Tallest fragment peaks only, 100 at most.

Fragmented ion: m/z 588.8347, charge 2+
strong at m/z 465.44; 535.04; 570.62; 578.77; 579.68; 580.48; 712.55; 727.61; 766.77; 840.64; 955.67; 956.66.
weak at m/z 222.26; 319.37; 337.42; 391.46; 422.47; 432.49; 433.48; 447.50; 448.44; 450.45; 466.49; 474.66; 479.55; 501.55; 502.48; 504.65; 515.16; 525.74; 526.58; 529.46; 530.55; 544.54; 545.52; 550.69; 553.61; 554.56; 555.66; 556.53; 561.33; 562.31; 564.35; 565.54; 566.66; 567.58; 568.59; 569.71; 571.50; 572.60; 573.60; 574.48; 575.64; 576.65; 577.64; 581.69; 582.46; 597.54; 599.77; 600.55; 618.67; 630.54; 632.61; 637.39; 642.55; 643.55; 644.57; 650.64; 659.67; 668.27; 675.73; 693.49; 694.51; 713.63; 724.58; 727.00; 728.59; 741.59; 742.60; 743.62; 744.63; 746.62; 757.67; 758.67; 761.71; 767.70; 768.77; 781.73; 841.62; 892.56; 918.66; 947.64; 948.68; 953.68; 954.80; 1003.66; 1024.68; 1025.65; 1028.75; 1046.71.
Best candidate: SK[Label:13C(6)]DIFDQLAK[Label:13C(6)]
Confidence in the match: firm
Modified residues: a heavy SILAC label on K2 and a heavy SILAC label on K10
Chemical formula: C40[13C]12H85N13O17
Error: -3.4 ppm
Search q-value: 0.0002
From protein: DNA replication licensing factor MCM3 (MCM3, P25205)
Taxon: Homo sapiens
Neutral mass: 1175.655 Da
Residues whose order the peaks leave open: Q7-L8
Interpreted peaks: 465.44 -> y4 | 727.61 -> y6 | 840.64 -> y7 | 955.67 -> y8 | 545.52 -> y9++ | 222.26 -> b2 | 450.45 -> b4 | 597.54 -> b5 | 712.55 -> b6 | 953.68 -> b8 | 1024.68 -> b9 | 448.44 -> y4-NH3 | 432.49 -> b4-H2O | 422.47 -> a4 | 337.42 -> y3 or b3 | 579.68 -> p-H2O++ | 466.49 -> y4 isotope | 713.63 -> b6 isotope | 728.59 -> y6 isotope | 841.62 -> y7 isotope | 956.66 -> y8 isotope | 1025.65 -> b9 isotope

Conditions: Species: Homo sapiens. Cleavage enzyme: trypsin. Spectra were acquired by CID fragmentation; the instrument was LTQ Orbitrap Velos. The fragment scans are low resolution (about ±0.5 m/z).